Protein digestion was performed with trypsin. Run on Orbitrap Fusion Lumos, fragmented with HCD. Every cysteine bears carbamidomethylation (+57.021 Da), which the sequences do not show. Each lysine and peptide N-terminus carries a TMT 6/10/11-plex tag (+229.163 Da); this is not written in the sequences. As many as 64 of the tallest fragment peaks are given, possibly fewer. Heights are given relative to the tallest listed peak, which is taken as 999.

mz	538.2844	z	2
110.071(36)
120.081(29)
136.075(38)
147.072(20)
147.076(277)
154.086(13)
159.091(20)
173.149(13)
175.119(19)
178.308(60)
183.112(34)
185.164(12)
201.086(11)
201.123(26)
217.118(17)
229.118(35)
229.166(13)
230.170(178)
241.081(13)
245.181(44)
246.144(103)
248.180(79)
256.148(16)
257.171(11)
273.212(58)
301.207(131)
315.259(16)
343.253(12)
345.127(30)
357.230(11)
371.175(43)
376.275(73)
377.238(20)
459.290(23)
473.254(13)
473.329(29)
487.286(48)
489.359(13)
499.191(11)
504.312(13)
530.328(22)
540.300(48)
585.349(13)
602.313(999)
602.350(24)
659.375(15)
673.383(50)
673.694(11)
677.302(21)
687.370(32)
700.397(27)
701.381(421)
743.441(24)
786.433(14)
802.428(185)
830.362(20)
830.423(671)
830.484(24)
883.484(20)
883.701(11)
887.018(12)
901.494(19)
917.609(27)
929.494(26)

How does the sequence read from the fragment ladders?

Converting the precursor at m/z 538.2844 (2+) to neutral mass gives 1074.554 Da.

b series read N-terminus first; origin at a proton (1.007):
b1 301.207: +300.200 = A with the terminal +229.16
b2 487.286: +186.079 = W
b3 602.313: +115.027 = D
b4 701.381: +99.068 = V
b5 830.423: +129.042 = E
b6 929.494: +99.071 = V
From the final b ion to the whole peptide (MH+ minus water): 128.06 = Q

The peptide matched here is AWDVEVQ; its mass is calculated as 1074.555 Da.

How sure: near certain, 98%
Labelled peaks: y1 (147.076); imm. W (159.091); y2-NH3 (229.118); intact tag (230.170); y2 (246.144); a1 (273.212); b1 (301.207); a2 (459.290); b2 (487.286); b3 (602.313); a4 (673.383); b4 (701.381); a5 (802.428); b5 (830.423); a6 (901.494); b6 (929.494)